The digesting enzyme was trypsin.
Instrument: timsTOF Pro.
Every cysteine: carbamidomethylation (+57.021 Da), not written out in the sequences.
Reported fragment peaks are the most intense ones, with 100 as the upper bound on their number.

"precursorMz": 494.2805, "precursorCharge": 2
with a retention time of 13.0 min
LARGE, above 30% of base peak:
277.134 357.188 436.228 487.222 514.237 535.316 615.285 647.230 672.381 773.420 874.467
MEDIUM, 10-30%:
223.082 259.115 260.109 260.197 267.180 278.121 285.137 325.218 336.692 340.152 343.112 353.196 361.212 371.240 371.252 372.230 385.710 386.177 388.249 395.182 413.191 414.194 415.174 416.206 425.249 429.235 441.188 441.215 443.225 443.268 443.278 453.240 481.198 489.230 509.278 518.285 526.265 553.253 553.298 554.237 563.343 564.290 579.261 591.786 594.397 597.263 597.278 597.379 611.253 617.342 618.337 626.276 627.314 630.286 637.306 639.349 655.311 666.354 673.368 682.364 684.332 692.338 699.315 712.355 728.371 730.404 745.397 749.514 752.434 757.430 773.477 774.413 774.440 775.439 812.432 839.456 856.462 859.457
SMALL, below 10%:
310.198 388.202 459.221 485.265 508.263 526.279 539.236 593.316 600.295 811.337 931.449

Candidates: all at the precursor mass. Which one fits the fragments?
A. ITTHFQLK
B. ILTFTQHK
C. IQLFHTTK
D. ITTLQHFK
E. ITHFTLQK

The peptide is ITTHFQLK (A). Matches among the b and y ions: 9 for A, 1 for B, 2 for C, 4 for D and 3 for E.

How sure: confident
Assignments:
y2 260.197
y3 388.249
y4 535.316
y5 672.381
y5^2 336.692
y6 773.420
y7 874.467
b4 453.240
b5 600.295
b6 728.371
y4-NH3 518.285
y7-H2O 856.462
prec-H2O^2 485.265
int. THF 386.177
int. HFQ 413.191
int. TTHF 487.222
int. THFQ 514.237